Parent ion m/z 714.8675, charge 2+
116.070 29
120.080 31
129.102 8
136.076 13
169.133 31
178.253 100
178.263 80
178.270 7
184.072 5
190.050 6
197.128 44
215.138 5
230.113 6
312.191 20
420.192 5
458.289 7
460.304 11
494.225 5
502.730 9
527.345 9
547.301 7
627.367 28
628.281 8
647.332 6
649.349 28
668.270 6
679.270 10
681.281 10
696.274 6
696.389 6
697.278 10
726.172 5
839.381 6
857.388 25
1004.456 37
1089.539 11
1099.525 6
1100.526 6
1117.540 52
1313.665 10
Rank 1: GHAFGSATQFLPVP [very likely, 90%]
Modifications: none; Molecular formula: C67H97N17O18; Calculated mass: 1427.7197 Da; Share of listed intensity explained: 43%; Bonds covered: 6 of 13; Protein match: DNA-dependent protein kinase catalytic subunit (PRKDC, P78527); Protein's organism: Homo sapiens
Peak identities:
| m/z | ion |
|---|---|
| 116.070 | y1 |
| 215.138 | y2 |
| 312.191 | y3 |
| 628.281 | b7 |
| 857.388 | b9 |
| 1004.456 | b10 |
| 502.730 | b10²⁺ |
| 1117.540 | b11 |
| 1313.665 | b13 |
| 197.128 | y2-H2O |
| 839.381 | b9-H2O |
| 420.192 | b9-H2O²⁺ |
| 1099.525 | b11-H2O |
| 1089.539 | a11 |
| 120.080 | immonium F |
| 1100.526 | b11-H2O isotope |

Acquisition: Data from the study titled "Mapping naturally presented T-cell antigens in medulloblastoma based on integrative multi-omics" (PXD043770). The biological material was derived from Homo sapiens. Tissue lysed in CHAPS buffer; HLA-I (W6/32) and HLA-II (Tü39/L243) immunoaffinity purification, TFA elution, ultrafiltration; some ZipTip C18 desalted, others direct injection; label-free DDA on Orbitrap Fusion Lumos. Sample conditions: material: brain tumor tissue; clinical group: medulloblastoma; extract: HLA class II immunoprecipitation (Tü39 and L243). Which protease was used? None; the peptides were measured undigested. Instrument used: Orbitrap Fusion Lumos. Fragmentation used: HCD.